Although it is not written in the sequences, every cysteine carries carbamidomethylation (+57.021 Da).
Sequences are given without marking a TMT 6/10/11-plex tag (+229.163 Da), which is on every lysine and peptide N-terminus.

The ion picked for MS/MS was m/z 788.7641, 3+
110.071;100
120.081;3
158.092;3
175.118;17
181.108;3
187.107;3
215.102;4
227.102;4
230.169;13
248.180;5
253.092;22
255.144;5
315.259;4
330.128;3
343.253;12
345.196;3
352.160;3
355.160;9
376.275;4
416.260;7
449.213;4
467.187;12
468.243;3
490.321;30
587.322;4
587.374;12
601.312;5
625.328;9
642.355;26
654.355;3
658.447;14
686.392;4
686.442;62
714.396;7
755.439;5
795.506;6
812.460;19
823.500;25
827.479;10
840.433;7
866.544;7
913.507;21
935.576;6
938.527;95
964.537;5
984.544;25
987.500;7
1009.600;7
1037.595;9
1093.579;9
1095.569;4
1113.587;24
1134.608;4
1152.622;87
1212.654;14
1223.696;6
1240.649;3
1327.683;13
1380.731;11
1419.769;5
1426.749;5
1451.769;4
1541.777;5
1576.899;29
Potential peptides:
#1 LFPVHDVDVEATGLPEQIR, almost certain, 99%
PTMs: only the fixed ones
Calculated monoisotopic mass: 2363.2688 Da
Mass error: +0.7 ppm
Share of listed intensity explained: 84%
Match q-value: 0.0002
From protein: Protein transport protein Sec24C (NEMVEDRAFT_v1g103120, A7S3D9)
Position in protein: 790-808
Species: Nematostella vectensis
Order not fixed by the main ion series: P15-E16, Q17-I18
Interpreted peaks: 110.071: imm(H) | 120.081: imm(F) | 158.092: y1-17 | 175.118: y1 | 187.107: internal DV-28 | 215.102: internal DV | 227.102: internal PE | 230.169: whole tag | 253.092: internal HD | 315.259: a1 | 330.128: internal DVD | 343.253: b1 | 352.160: internal VHD | 355.160: internal PEQ | 416.260: y3 | 449.213: internal PVHD | 467.187: internal HDVD | 468.243: internal LPEQ | 490.321: b2 | 587.374: b3 | 625.328: y5-17 | 642.355: y5 | 658.447: a4 | 686.442: b4 | 755.439: y6 | 795.506: a5 | 812.460: y7 | 823.500: b5 | 913.507: y8 | 938.527: b6 | 984.544: y9 | 1009.600: a7 | 1037.595: b7 | 1113.587: y10 | 1134.608: b8-18 | 1152.622: b8 | 1212.654: y11 | 1327.683: y12 | 1380.731: b10 | 1426.749: y13 | 1451.769: b11 | 1541.777: y14

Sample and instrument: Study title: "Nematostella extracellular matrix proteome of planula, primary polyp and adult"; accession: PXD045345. Species of origin: Nematostella vectensis. Proteolysis: trypsin. Mass spectrometer used: Q Exactive.